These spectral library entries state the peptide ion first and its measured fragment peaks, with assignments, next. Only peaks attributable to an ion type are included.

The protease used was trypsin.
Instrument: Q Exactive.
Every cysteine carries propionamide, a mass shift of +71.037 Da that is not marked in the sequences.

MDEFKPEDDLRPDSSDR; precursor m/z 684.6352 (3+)
102.056   0.05 = immonium E
104.053   0.13 = immonium M
120.081   0.13 = immonium F
175.119   0.46 = y1
219.080   0.07 = a2
227.103   0.06 = int. PE
245.077   0.10 = int. DE
247.075   0.25 = b2
276.171   0.12 = int. FK
376.117   0.33 = b3
464.210   0.15 = y4
473.242   0.76 = y8^2
523.185   0.05 = b4
530.753   0.12 = y9^2
588.263   0.12 = y10^2
676.284   0.11 = y6
692.314   0.05 = y12-18^2
701.316   1.00 = y12^2
765.363   0.19 = y13^2
838.900   0.10 = y14^2
903.424   0.06 = y15^2
960.937   0.05 = y16^2
Reliability: fairly high

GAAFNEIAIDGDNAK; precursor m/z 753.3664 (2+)
101.072   0.14 = a2
120.081   0.72 = immonium F
129.066   0.29 = b2
129.103   0.14 = y1-18
130.087   0.07 = y1-17
147.113   0.13 = y1
185.129   0.06 = int. IA
191.118   0.16 = int. AF-28
200.103   0.64 = b3
218.150   0.10 = y2
219.113   0.09 = int. AF
226.082   0.07 = int. NE-18
244.093   0.26 = int. NE
262.118   0.19 = int. FN
315.167   0.07 = y3-17
319.176   0.12 = a4
332.194   0.26 = y3
333.156   0.07 = int. AFN
347.174   0.05 = b4
357.177   0.15 = int. NEI
373.149   0.06 = int. FNE-18
391.161   0.16 = int. FNE
428.214   0.07 = int. NEIA
444.188   0.28 = b5-17
447.222   0.06 = y4
462.198   0.11 = int. AFNE
487.218   0.07 = y5-17
504.242   0.54 = y5
573.231   0.18 = b6-17
590.256   0.09 = b6
619.269   0.55 = y6
732.353   0.42 = y7
803.390   1.00 = y8
916.475   0.50 = y9
1027.512   0.06 = y10-18
1045.518   0.22 = y10
1159.561   0.30 = y11
1306.626   0.05 = y12
Reliability: high

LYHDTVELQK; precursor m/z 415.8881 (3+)
101.072   0.46 = immonium Q
102.055   0.27 = immonium E
110.072   1.00 = immonium H
129.103   1.00 = y1-18
130.087   0.42 = y1-17
136.076   0.45 = immonium Y
147.113   0.75 = y1
257.161   0.46 = y2-18
258.144   0.72 = y2-17
275.168   0.23 = y2
354.141   0.24 = int. HDT
388.255   0.25 = y3
414.217   0.18 = b3
485.256   0.25 = y8^2
499.291   0.35 = y4-18
517.302   0.57 = y4
529.242   0.20 = b4
612.274   0.21 = b5-18
630.278   0.29 = b5
832.451   0.17 = y7
Reliability: high

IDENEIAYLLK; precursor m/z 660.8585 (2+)
102.056   0.28 = immonium E
129.102   0.47 = y1-18
130.086   0.33 = y1-17
136.076   0.41 = immonium Y
147.113   0.66 = y1
201.124   0.77 = a2
229.119   1.00 = b2
260.197   0.62 = y2
348.193   0.54 = int. IAY
357.177   0.18 = int. NEI
358.161   0.22 = b3
359.119   0.15 = int. DEN
373.282   0.43 = y3
428.213   0.15 = int. NEIA
461.274   0.19 = int. IAYL
488.162   0.31 = int. DENE
536.346   0.46 = y4
601.249   0.16 = b5
607.381   0.77 = y5
720.466   0.51 = y6
849.508   0.32 = y7
963.548   0.46 = y8
1092.597   0.34 = y9
1207.621   0.65 = y10
Reliability: high

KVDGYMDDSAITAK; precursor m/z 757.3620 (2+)
101.108   0.07 = a1
129.102   1.00 = y1-18
130.087   0.13 = y1-17
136.076   0.14 = immonium Y
147.113   0.25 = y1
200.140   0.06 = y2-18
201.123   0.15 = y2-17
210.160   0.05 = b2-18
218.150   0.18 = y2
228.171   0.07 = b2
319.198   0.32 = y3
336.118   0.07 = int. DGY
343.200   0.10 = b3
387.190   0.08 = int. DSAI
535.288   0.06 = a5
563.280   0.06 = b5
590.352   0.08 = y6
705.377   0.08 = y7
748.855   0.06 = prec-17^2
820.411   0.09 = y8
924.375   0.06 = b8
951.445   0.13 = y9
1082.443   0.17 = b10
1171.526   0.11 = y11
1195.538   0.08 = b11
1286.560   0.21 = y12
1385.631   0.09 = y13
Reliability: high